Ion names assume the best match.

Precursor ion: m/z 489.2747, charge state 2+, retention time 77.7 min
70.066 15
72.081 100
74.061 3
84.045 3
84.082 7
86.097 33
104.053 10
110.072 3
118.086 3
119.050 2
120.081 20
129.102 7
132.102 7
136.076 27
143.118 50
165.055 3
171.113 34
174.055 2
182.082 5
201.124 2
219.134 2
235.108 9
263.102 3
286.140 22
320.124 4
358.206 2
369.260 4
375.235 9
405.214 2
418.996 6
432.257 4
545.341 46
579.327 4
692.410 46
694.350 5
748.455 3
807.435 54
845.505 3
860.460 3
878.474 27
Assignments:
- 72.081: Imm-V
- 86.097: Imm-L/I
- 120.081: Imm-F
- 132.102: y1
- 143.118: a2
- 171.113: b2
- 201.124: LS internal
- 235.108: DF-CO internal
- 263.102: DF internal
- 286.140: b3
- 320.124: DFG internal
- 358.206: y3-NH3
- 375.235: y3
- 405.214: FGLS internal
- 545.341: y5
- 692.410: y6
- 807.435: y7
- 860.460: y8-H2O
- 878.474: y8
Top candidate: VADFGLSRL 0.98
PTMs: none
Calculated mass: 976.5342 Da
Mass error: +0.7 ppm
Share of listed intensity explained: 80%
Bonds covered: 6 of 8
Order taken from the database: G5-L6, S7-R8

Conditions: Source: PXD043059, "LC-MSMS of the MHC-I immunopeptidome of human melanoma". The sample comes from Homo sapiens. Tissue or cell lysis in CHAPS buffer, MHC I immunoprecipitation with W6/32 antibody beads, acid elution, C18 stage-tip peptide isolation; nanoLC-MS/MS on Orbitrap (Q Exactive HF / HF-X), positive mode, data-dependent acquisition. Protease digestion: not performed.